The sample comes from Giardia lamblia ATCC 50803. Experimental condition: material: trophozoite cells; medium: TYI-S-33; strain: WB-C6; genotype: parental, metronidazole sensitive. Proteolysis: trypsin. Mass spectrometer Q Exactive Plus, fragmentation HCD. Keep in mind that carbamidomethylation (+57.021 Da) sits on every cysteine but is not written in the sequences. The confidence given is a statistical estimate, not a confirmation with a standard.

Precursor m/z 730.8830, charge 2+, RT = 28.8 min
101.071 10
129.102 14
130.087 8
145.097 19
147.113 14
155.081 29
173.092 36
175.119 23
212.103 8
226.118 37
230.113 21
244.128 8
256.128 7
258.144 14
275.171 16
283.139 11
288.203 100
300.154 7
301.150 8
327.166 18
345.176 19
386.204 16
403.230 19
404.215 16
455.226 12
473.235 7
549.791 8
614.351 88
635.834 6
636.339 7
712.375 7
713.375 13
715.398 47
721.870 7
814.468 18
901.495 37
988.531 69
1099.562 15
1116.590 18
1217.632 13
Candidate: ATATQSSVTPIEQK
P(correct): 99%
Next best: none
Modifications: none
Precursor error: -0.3 ppm
Explained intensity: 79%
Bond coverage: 11 of 13
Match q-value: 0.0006
Termini: one end was not made by the enzyme
Fragment assignments:
- Imm-Q, 101.071
- y1-H2O, 129.102
- y1-NH3, 130.087
- a2, 145.097
- y1, 147.113
- b2-H2O, 155.081
- b2, 173.092
- internal TQ-H2O, 212.103
- b3-H2O, 226.118
- internal TQ, 230.113
- b3, 244.128
- y2-NH3, 258.144
- y2, 275.171
- internal ATQ-H2O, 283.139
- internal ATQ, 301.150
- b4-H2O, 327.166
- b4, 345.176
- y3-H2O, 386.204
- y3, 404.215
- b5-H2O, 455.226
- b5, 473.235
- y10-H2O 2+, 549.791
- y5, 614.351
- y12-H2O 2+, 635.834
- y12-H2O 2+ M+1, 636.339
- y6, 715.398
- y7, 814.468
- y8, 901.495
- y9, 988.531
- y10-NH3, 1099.562
- y10, 1116.590
- y11, 1217.632